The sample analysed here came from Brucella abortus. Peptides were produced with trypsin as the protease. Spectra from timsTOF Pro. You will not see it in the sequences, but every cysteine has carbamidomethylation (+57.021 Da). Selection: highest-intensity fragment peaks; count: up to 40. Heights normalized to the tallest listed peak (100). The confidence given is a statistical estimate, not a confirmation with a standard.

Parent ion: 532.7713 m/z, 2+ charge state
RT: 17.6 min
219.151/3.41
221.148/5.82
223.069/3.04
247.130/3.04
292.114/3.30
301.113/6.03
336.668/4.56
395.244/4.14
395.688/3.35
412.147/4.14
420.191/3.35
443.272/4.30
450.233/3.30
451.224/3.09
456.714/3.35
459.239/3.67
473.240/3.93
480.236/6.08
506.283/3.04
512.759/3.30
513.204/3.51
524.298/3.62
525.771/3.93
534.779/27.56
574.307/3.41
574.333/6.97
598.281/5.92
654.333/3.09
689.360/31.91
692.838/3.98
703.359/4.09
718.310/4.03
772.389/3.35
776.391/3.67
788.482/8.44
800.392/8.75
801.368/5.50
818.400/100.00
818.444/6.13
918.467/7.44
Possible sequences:
- FVEDGQTIR (confidence 0.99)
Monoisotopic mass: 1063.5298 Da
Precursor error: -1.7 ppm
Cleavages seen: 4 of 8
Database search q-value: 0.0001
Source protein: Chaperone protein DnaJ, hypothetical (BruAb1_0441, Q57EU7)
Precursor neutral mass: 1063.528 Da
Fragment annotation:
219.151/3.41 = a2
221.148/5.82 = unassigned
223.069/3.04 = unassigned
247.130/3.04 = unassigned
292.114/3.30 = unassigned
301.113/6.03 = DGQ internal
336.668/4.56 = y6-NH3^2
395.244/4.14 = unassigned
395.688/3.35 = unassigned
412.147/4.14 = unassigned
420.191/3.35 = unassigned
443.272/4.30 = unassigned
450.233/3.30 = y8-H2O^2
451.224/3.09 = unassigned
456.714/3.35 = unassigned
459.239/3.67 = y8^2
473.240/3.93 = unassigned
480.236/6.08 = unassigned
506.283/3.04 = unassigned
512.759/3.30 = unassigned
513.204/3.51 = unassigned
524.298/3.62 = unassigned
525.771/3.93 = unassigned
534.779/27.56 = unassigned
574.307/3.41 = unassigned
574.333/6.97 = y5
598.281/5.92 = unassigned
654.333/3.09 = unassigned
689.360/31.91 = y6
692.838/3.98 = unassigned
703.359/4.09 = unassigned
718.310/4.03 = unassigned
772.389/3.35 = unassigned
776.391/3.67 = unassigned
788.482/8.44 = unassigned
800.392/8.75 = y7-H2O
801.368/5.50 = y7-NH3
818.400/100.00 = y7
818.444/6.13 = unassigned
918.467/7.44 = unassigned